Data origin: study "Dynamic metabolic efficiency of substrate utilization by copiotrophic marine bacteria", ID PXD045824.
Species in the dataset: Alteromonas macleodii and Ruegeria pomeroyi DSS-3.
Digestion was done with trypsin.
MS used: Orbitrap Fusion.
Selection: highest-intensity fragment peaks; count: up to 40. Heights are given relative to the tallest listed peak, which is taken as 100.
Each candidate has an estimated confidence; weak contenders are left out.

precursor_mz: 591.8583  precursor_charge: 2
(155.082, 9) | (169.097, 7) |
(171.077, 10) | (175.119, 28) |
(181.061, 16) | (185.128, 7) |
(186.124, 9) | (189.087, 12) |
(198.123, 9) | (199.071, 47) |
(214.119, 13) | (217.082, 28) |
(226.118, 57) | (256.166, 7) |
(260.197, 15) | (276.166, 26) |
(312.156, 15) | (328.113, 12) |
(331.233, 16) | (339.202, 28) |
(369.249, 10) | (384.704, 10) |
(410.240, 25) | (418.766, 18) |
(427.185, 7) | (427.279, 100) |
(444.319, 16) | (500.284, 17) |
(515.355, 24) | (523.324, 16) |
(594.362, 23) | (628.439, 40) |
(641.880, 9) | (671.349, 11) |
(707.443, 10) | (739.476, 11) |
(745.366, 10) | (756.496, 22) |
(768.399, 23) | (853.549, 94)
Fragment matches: {"y2+": 260.20, "y3+": 331.23, "y4+": 444.32, "y5+": 515.36, "y6+": 628.44, "y7+": 756.50, "y8+": 853.55, "y8++": 427.28, "b2+": 217.08, "y7-NH3+": 739.48, "y8-NH3++": 418.77, "b2-H2O+": 199.07, "b3-H2O+": 312.16, "a2+": 189.09, "LA internal": 185.13, "PQ-CO internal": 198.12, "PQ internal": 226.12, "ALA internal": 256.17, "LPQ internal": 339.20, "LALA internal": 369.25, "PQLA internal": 410.24, "PQLAL internal": 523.32, "PQLALA internal": 594.36}
Candidate peptides:
1. ESLPQLALALK	99%
Molecular formula: C54H95N13O16 | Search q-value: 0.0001 | Organism: Ruegeria pomeroyi